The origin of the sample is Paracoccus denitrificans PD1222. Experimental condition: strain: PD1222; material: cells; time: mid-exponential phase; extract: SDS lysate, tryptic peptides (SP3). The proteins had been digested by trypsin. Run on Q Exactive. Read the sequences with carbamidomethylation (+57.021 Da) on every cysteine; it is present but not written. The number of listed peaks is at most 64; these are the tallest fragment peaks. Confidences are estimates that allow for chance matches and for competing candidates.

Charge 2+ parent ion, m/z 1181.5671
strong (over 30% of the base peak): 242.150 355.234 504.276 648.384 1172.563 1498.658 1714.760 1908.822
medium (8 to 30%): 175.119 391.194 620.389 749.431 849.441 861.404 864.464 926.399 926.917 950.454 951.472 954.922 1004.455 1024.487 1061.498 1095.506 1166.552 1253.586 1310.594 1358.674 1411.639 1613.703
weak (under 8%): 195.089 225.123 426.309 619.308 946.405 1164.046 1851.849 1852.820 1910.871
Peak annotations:
175.119 y1
391.194 y3
504.276 y4
619.308 y5
861.404 y7
1024.487 y8
1095.506 y9
1166.552 y10
1253.586 y11
1310.594 y12
1411.639 y13
1498.658 y14
1613.703 y15
1714.760 y16
926.399 y17^2
1908.822 y18
954.922 y18^2
1004.455 y19^2
242.150 b2
355.234 b3
648.384 b6
749.431 b7
864.464 b8
951.472 b9
946.405 y18-NH3^2
225.123 b2-NH3
620.389 a6
1172.563 p-H2O^2
195.089 int. GH
Match: IQIVGHTDSTGSAAYNQDLSER
Match confidence: almost certain
Other candidates: none
Modified residues: none
Theoretical neutral mass: 2361.1197 Da
Cleavages seen: 18 of 21
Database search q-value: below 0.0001
Protein: OmpA/MotB domain protein (Pden_2875, A1B615)
Protein positions: 141-162
Organism: Paracoccus denitrificans
Order not fixed by the main ion series: I1-Q2, N16-Q17, S20-E21